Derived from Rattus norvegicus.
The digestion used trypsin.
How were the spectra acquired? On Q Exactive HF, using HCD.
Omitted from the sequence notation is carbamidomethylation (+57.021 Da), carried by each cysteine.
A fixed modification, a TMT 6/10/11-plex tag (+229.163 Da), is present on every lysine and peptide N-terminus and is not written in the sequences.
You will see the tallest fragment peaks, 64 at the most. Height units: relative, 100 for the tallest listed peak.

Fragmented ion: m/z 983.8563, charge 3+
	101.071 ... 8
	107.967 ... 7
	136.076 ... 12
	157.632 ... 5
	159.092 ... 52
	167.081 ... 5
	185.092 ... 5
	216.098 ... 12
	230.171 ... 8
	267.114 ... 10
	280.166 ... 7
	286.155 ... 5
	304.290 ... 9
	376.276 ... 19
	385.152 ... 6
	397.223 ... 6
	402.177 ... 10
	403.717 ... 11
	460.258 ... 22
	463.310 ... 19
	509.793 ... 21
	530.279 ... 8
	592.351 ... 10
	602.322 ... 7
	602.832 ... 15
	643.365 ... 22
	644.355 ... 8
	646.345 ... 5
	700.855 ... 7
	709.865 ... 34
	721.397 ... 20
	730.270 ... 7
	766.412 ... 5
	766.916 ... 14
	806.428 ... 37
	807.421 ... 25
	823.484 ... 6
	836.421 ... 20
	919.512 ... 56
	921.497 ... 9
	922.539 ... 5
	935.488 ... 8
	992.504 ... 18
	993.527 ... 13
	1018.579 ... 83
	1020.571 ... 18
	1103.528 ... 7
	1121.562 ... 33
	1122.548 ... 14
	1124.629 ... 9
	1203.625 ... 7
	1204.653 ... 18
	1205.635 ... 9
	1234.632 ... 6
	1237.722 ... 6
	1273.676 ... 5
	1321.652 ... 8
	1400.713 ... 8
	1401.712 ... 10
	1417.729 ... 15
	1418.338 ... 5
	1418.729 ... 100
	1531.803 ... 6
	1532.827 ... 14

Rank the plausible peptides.
1. GNEIYLVWSQLPSLQGVDEESK (99%)

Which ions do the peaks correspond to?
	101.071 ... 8 imm(Q)
	107.967 ... 7 ?
	136.076 ... 12 imm(Y)
	157.632 ... 5 ?
	159.092 ... 52 imm(W)
	167.081 ... 5 int. PS-H2O
	185.092 ... 5 int. PS
	216.098 ... 12 int. SQ
	230.171 ... 8 cleaved tag
	267.114 ... 10 ?
	280.166 ... 7 ?
	286.155 ... 5 int. VW
	304.290 ... 9 ?
	376.276 ... 19 y1+
	385.152 ... 6 ?
	397.223 ... 6 ?
	402.177 ... 10 int. WSQ
	403.717 ... 11 ?
	460.258 ... 22 ?
	463.310 ... 19 y2+
	509.793 ... 21 ?
	530.279 ... 8 b3+
	592.351 ... 10 y3+
	602.322 ... 7 ?
	602.832 ... 15 ?
	643.365 ... 22 b4+
	644.355 ... 8 ?
	646.345 ... 5 ?
	700.855 ... 7 y11-NH3++
	709.865 ... 34 ?
	721.397 ... 20 y4+
	730.270 ... 7 ?
	766.412 ... 5 ?
	766.916 ... 14 ?
	806.428 ... 37 b5+
	807.421 ... 25 ?
	823.484 ... 6 ?
	836.421 ... 20 y5+
	919.512 ... 56 b6+
	921.497 ... 9 ?
	922.539 ... 5 ?
	935.488 ... 8 y6+
	992.504 ... 18 y7+
	993.527 ... 13 ?
	1018.579 ... 83 b7+
	1020.571 ... 18 ?
	1103.528 ... 7 y8-NH3+
	1121.562 ... 33 ?
	1122.548 ... 14 ?
	1124.629 ... 9 ?
	1203.625 ... 7 ?
	1204.653 ... 18 b8+
	1205.635 ... 9 ?
	1234.632 ... 6 ?
	1237.722 ... 6 ?
	1273.676 ... 5 b9-H2O+
	1321.652 ... 8 ?
	1400.713 ... 8 y11-NH3+
	1401.712 ... 10 y11-NH3+ 13C
	1417.729 ... 15 y11+
	1418.338 ... 5 ?
	1418.729 ... 100 ?
	1531.803 ... 6 ?
	1532.827 ... 14 b11+

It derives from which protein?
Prolactin (Prl, P01237), residues 170 to 191.